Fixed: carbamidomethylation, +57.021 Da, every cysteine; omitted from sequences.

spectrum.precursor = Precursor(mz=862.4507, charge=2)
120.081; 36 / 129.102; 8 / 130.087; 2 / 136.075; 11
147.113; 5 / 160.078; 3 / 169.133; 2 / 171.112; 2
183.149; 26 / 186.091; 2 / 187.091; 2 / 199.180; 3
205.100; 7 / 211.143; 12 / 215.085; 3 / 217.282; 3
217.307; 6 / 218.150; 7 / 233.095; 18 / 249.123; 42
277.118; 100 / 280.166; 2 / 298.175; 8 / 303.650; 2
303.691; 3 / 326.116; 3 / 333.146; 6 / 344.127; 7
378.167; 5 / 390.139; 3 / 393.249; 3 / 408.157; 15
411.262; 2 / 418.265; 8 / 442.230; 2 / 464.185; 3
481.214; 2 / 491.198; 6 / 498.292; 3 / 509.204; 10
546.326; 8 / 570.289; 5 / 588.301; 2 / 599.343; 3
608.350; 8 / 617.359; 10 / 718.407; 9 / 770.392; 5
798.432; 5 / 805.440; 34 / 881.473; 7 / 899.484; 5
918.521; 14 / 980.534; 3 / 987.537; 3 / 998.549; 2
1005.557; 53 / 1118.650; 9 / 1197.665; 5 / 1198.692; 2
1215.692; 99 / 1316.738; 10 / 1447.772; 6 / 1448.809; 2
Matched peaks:
  147.11 y1
  218.15 y2
  418.27 y4
  546.33 y5
  617.36 y6
  718.41 y7
  805.44 y8
  918.52 y9
  1005.56 y10
  1215.69 y12
  608.35 y12++
  1316.74 y13
  1447.77 y14
  277.12 b2
  408.16 b3
  509.20 b4
  129.10 y1-H2O
  130.09 y1-NH3
  987.54 y10-H2O
  491.20 b4-H2O
  249.12 a2
  481.21 a4
  171.11 int. VA
  183.15 int. PI-CO
  205.10 int. MT-CO
  211.14 int. PI
  215.09 int. MT-H2O
  233.10 int. MT
  280.17 int. PIS-H2O
  298.18 int. PIS
  411.26 int. PISL
  498.29 int. PISLS
  599.34 int. PISLST
  120.08 imm. F
Peptide call: FEMTPISLSTAQTVAK
Confidence: very high
PTMs: none | Bond coverage: 12 of 15 | Protein: ABC transporter permease (IGS65_002785, A0AAX1K4W8) | Position in protein: 86-101 | Organism: Streptococcus mutans

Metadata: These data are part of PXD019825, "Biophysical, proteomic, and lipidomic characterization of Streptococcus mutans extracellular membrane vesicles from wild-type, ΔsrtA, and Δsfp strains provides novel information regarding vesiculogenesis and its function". The sample was taken from Streptococcus mutans serotype C. Sample details: material: cytoplasmic membrane; medium: Terleckyj defined medium; genotype: wild type. Digestion: trypsin. Mass spectrometer: Q Exactive HF.